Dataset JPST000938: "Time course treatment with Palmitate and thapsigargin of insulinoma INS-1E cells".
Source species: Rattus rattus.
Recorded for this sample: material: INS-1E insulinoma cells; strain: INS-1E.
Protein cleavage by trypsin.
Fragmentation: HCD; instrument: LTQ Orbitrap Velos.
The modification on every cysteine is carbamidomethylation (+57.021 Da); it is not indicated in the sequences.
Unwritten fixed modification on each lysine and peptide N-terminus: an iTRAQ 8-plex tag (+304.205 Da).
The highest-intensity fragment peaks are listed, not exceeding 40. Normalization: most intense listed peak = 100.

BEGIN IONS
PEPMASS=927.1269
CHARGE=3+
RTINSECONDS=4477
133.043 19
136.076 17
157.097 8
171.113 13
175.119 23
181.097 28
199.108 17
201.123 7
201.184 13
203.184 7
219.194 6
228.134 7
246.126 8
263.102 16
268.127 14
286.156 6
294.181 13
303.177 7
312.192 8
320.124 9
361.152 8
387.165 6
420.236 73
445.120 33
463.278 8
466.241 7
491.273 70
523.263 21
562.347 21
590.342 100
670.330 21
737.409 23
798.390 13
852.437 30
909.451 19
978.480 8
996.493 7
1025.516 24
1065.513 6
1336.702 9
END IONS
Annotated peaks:
ion	m/z
imm C(cam)	133.04
imm Y	136.08
int AV	171.11
y1	175.12
int PT-H2O	181.10
int PT	199.11
int IS	201.12
int VQ	228.13
int FD	263.10
int PTI-H2O	294.18
y2	303.18
int PTI	312.19
int FDG	320.12
int SCI	361.15
b1	420.24
a2	463.28
y3	466.24
b2	491.27
y4	523.26
a3	562.35
b3	590.34
y5	670.33
b4	737.41
y6	798.39
b5	852.44
b7-H2O	978.48
b7	996.49
y8	1025.52
b8-H2O	1065.51
y11	1336.70
Best candidate: DAVFDGSSCISPTIVQQFGYQR (prob. 99%)
Modified residues: only the fixed ones
Elemental formula: C115[13C]7H187N32[15N]O39S
Calculated mass: 2778.3590 Da
Precursor error: -0.0 ppm
Intensity explained: 84%
Protein match: RAF proto-oncogene serine/threonine-protein kinase (Raf1, P11345)
Protein positions: 19-40
Order not shown by the fragments: G6-S7, S8-S11, P12-I14, V15-Q16